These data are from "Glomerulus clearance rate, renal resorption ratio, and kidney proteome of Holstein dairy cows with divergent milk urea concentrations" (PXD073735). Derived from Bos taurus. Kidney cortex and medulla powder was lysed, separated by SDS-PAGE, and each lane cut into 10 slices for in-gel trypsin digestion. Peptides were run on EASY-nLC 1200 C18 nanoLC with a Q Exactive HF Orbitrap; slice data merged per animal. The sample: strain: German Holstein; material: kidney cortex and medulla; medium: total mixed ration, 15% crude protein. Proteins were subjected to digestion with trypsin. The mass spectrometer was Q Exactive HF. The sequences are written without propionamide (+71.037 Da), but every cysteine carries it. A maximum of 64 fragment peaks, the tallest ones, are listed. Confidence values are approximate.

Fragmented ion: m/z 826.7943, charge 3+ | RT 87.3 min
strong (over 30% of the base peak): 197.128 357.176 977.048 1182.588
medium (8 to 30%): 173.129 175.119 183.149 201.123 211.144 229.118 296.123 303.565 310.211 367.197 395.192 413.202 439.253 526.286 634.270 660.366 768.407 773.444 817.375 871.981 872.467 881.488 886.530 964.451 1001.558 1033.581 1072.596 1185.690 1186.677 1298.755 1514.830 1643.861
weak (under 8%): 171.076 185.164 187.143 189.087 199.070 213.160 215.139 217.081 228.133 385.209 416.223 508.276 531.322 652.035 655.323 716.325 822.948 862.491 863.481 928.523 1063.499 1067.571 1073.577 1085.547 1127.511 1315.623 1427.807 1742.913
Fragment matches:
mz,ion
531.322,y4
660.366,y5 +E
773.444,y6 +L
886.530,y7 +I
1001.558,y8 +D
1072.596,y9 +A
1185.690,y10 +L
1298.755,y11 +L
1427.807,y12 +E
1514.830,y13 +S
1643.861,y14 +E
871.981,y15(2+) +V
928.523,y16(2+) +L
977.048,y17(2+) +P
1033.581,y18(2+) +I
217.081,b2 +ES
413.202,b4 +PV
526.286,b5 +I
199.070,b2-H2O
296.123,b3-H2O
395.192,b4-H2O
508.276,b5-H2O
189.087,a2
385.209,a4
183.149,int(IP-CO)
185.164,int(VI-CO)
197.128,int(PV)
211.144,int(IP)
213.160,int(VI)
229.118,int(VE)
310.211,int(PVI)
439.253,int(PLVE)
655.323,int(PLVESE)
Rank 1: ESPVIPLVESELLADILEEVRK
Match confidence: 99%
Elemental formula: C111H188N26O37
Calculated mass: 2477.3629 Da
Precursor error: -0.7 ppm
Intensity explained: 59%
Cleavages seen: 16 of 21
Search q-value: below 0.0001
Protein match: Trans-1,2-dihydrobenzene-1,2-diol dehydrogenase (DHDH, Q148L6)
Stretches of unproven order: E1-S2, P3-V4, E19-K22
Likely interfering peptide: SLGISPFHEFAEVVFTANDSGPR [z=3] - y1 175.119, b2 201.123, y4 416.223, y7 716.325, y8 817.375, y9 964.451, b12 1315.623